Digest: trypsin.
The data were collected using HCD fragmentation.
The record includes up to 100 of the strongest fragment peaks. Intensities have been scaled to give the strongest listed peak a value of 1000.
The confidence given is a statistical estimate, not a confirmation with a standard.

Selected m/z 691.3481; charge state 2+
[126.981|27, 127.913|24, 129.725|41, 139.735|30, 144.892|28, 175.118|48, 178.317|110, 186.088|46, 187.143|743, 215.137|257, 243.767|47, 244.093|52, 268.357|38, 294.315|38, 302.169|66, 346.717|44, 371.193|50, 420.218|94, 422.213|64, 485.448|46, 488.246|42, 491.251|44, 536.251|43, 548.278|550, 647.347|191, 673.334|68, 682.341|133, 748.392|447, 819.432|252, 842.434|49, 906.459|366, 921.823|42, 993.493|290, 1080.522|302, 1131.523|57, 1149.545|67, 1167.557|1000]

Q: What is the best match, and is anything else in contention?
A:
  TLSSSSATVGASSAR - 99%

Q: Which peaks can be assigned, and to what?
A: y1 = 175.118, a2 = 187.143, b2 = 215.137, b3 = 302.169, b4-18 = 371.193, y4 = 420.218, y11-18(2+) = 488.246, y5 = 491.251, y6 = 548.278, y7 = 647.347, parent-18(2+) = 682.341, y8 = 748.392, y9 = 819.432, y10 = 906.459, y11 = 993.493, y12 = 1080.522, y13-18 = 1149.545, y13 = 1167.557

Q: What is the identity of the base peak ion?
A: m/z 1167.557 is due to y13, that is, the last 13 residues (SSSSATVGASSAR), charge 1+.